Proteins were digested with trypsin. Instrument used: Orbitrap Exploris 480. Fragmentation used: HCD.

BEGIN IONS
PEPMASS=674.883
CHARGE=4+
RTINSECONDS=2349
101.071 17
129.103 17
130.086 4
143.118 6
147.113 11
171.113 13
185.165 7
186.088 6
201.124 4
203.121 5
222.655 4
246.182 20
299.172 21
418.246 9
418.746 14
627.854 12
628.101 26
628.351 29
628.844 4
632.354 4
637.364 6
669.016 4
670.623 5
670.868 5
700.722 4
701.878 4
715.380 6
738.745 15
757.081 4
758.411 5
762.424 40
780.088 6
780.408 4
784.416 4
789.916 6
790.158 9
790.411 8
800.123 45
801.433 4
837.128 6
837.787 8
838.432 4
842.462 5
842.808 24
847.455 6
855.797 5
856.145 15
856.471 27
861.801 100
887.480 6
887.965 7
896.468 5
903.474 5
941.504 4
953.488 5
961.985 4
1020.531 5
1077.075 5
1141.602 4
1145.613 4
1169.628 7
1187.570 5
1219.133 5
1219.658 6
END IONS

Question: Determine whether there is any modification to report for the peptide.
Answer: Modifications to report: none.

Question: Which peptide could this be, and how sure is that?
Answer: IGQLANSIREVLEKELAERTAEVK 99%

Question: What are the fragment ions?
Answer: 147.113 = y1+ | 246.182 = y2+ | 903.474 = y8+ | 1145.613 = y10+ | 637.364 = y11++ | 701.878 = y12++ | 758.411 = y13++ | 700.722 = y18+++ | 738.745 = y19+++ | 762.424 = y20+++ | 800.123 = y21+++ | 842.808 = y22+++ | 632.354 = y22++++ | 861.801 = y23+++ | 171.113 = b2+ | 299.172 = b3+ | 129.103 = y1-H2O+ | 130.086 = y1-NH3+ | 628.351 = y11-H2O++ | 628.844 = y11-NH3++ | 143.118 = a2+ | 670.623 = prec-NH3++++ | 186.088 = int. GQ | 201.124 = int. SI | 101.071 = immonium Q | 670.868 = prec-NH3++++ iso1